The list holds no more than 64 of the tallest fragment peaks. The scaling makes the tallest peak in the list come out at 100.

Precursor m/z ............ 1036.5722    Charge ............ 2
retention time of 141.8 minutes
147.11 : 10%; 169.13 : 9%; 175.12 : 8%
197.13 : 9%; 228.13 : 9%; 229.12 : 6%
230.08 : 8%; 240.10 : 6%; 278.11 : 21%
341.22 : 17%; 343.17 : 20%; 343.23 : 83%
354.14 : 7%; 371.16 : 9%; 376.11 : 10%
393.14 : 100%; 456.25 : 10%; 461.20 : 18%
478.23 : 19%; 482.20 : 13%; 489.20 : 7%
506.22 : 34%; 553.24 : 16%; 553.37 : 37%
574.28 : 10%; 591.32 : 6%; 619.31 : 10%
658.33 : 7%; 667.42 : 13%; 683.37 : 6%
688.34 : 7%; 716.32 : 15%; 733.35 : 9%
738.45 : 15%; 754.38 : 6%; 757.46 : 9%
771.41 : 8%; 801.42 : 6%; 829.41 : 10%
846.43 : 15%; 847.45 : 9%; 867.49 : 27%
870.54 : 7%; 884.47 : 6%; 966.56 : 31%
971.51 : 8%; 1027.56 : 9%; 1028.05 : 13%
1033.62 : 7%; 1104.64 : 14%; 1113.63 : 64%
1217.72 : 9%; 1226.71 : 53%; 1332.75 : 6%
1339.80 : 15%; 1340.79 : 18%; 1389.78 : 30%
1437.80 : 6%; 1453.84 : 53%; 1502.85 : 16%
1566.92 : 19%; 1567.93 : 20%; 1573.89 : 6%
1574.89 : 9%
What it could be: {"YNDLINLLFVEANPIPVK": "99%"}
Modifications: none
Chemical formula: C98H154N22O27
Theoretical neutral mass: 2071.1354 Da
Matched intensity: 74%
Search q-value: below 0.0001
From protein: 4-hydroxy-tetrahydrodipicolinate synthase (dapA, Q6MRM9)
Taxon: Bdellovibrio bacteriovorus
Precursor neutral mass: 2071.130 Da
Residues whose order the peaks leave open: Y1-N2, P14-I15, P16-V17
Ions assigned: 147.11: y1 | 343.23: y3 | 553.37: y5 | 667.42: y6 | 738.45: y7 | 867.49: y8 | 966.56: y9 | 1113.63: y10 | 1226.71: y11 | 1339.80: y12 | 1453.84: y13 | 1566.92: y14 | 278.11: b2 | 393.14: b3 | 506.22: b4 | 619.31: b5 | 733.35: b6 | 846.43: b7 | 376.11: b3-NH3 | 489.20: b4-NH3 | 716.32: b6-NH3 | 829.41: b7-NH3 | 478.23: a4 | 591.32: a5 | 1027.56: prec-H2O++ | 1028.05: prec-NH3++ | 169.13: int PV-CO | 197.13: int PV | 228.13: int IN | 229.12: int DL | 230.08: int ND | 341.22: int LIN | 456.25: int NDLI | 1340.79: y12 isotope | 1567.93: y14 isotope

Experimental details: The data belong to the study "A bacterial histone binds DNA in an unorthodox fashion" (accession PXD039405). Protease: trypsin. How were the ions fragmented? By HCD.